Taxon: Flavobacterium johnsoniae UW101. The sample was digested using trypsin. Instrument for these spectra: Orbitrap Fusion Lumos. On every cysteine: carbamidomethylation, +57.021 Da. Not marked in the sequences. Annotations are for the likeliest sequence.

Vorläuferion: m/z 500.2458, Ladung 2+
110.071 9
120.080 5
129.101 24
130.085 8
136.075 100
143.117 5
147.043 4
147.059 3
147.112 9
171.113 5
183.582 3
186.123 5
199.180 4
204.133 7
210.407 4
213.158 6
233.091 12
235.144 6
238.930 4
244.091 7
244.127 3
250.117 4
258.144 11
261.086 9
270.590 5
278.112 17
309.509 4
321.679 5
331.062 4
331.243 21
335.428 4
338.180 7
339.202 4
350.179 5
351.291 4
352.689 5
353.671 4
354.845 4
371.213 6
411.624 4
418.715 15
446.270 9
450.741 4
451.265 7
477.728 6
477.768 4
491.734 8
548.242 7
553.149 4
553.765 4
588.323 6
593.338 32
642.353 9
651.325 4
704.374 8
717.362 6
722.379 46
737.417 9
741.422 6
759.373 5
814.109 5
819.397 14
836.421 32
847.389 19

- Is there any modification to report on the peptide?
  Yes, it has dimethylation on R6.

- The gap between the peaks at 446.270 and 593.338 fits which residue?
  A gap of 147.068 fits phenylalanine (F), residue mass 147.068.

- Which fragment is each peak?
  147.112: y1, 331.243: y2, 446.270: y3, 593.338: y4, 722.379: y5, 836.421: y6, 418.715: y6^2+, 278.112: b2, 129.101: y1-H2O, 130.085: y1-NH3, 704.374: y5-H2O, 352.689: y5-H2O^2+, 819.397: y6-NH3, 261.086: b2-NH3, 250.117: a2, 491.734: precursor-NH3^2+, 244.091: int NE, 120.080: imm(F), 136.075: imm(Y)

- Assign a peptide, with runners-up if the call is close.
  YNEFDR[+28.0313]K - 0.90

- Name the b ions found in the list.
  b2.